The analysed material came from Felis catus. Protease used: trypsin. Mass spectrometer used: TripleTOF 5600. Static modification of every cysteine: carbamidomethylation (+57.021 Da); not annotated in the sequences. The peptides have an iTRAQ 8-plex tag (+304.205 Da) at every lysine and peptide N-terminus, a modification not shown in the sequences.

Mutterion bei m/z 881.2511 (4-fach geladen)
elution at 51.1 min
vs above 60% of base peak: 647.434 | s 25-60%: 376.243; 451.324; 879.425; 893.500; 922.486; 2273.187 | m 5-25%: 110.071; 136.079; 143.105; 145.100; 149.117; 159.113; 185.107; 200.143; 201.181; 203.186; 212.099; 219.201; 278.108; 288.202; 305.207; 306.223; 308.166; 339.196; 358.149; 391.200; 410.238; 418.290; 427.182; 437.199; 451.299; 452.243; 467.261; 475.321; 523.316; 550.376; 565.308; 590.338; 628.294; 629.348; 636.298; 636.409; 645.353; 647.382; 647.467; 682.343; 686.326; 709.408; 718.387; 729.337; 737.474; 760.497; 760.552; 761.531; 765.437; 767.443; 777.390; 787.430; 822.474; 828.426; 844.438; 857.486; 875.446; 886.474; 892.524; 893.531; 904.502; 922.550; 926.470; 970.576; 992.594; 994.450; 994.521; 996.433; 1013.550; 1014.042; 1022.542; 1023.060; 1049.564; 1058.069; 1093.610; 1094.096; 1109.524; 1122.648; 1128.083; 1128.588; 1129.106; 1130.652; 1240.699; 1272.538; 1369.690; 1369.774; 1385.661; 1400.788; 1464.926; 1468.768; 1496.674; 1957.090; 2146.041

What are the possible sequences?
AVDQSVLLMRPEAELSAASVYNLLPVK (0.99)

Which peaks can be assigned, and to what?
y3 (647.434), y1 (451.324), b19 (2273.187), b1 (376.243), b14 2+ (922.486), b15 (1957.090), b6 (904.502), b19-NH3 2+ (1128.588), b16-NH3 2+ (1014.042), b16 2+ (1022.542), b2 (475.321), b5-H2O (787.430), b3 (590.338), b16-H2O 2+ (1013.550), y2 (550.376), b17 2+ (1058.069), internal-PEAE (427.182), b8 (1130.652), b19-H2O 2+ (1128.083), b18 2+ (1093.610), b10 2+ (709.408), b17-NH3 2+ (1049.564), y18-NH3 2+ (1122.648), b12 2+ (822.474), b4 (718.387), b10-NH3 (1400.788), b6-H2O (886.474)

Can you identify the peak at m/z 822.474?
Assignment for m/z 822.474: b12 2+, i.e. the first 12 residues (AVDQSVLLMRPE), charge 2+.

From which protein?
Alpha-2-macroglobulin (A2M, A0ABI7YCN6), residues 588 to 614.